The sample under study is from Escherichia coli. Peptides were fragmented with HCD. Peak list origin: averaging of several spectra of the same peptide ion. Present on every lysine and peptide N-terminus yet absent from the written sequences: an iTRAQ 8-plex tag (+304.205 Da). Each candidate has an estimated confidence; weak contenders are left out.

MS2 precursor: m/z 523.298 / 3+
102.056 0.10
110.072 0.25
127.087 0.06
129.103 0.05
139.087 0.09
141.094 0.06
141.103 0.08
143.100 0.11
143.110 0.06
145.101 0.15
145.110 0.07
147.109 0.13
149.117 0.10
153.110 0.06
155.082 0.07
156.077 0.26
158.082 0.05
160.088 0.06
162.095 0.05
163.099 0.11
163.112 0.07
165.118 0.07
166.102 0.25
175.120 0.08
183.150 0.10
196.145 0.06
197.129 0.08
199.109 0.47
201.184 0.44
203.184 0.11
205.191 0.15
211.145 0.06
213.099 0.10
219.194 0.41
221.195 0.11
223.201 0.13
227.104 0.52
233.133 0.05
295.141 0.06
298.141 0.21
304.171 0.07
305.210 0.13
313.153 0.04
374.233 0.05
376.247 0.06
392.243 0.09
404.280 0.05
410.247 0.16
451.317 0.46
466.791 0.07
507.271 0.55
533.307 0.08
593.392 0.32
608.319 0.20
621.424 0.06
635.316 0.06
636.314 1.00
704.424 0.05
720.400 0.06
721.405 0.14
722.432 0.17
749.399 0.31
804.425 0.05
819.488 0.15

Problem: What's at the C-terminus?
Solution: It is lysine (K).

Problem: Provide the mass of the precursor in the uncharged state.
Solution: 1566.872 Da, where the mass equals 3 times (m/z − 1.00728).

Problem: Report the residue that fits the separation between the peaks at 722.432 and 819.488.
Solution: Peak-to-peak difference 97.056; matches proline (P), residue mass 97.053.

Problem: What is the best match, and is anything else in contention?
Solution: SDEIPEAAK, 99%

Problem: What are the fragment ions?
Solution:
immonium E	102.056
PEA internal	298.141
whole tag	305.210
b1	392.243
y5^2+	410.247
y1	451.317
y6^2+	466.791
b2	507.271
y3	593.392
a3	608.319
b3	636.314
y4-H2O	704.424
a4	721.405
y4	722.432
b4	749.399
y5	819.488

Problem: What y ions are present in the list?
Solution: y1, y3, y4, y5 and y6.

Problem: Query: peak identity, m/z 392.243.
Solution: It is b1 at m/z 392.243: the first residue (S), charge 1+.

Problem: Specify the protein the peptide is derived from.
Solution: Met repressor (metJ, P0A8U6), residues 82 to 90.

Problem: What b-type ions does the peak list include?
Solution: b1, b2, b3 and b4.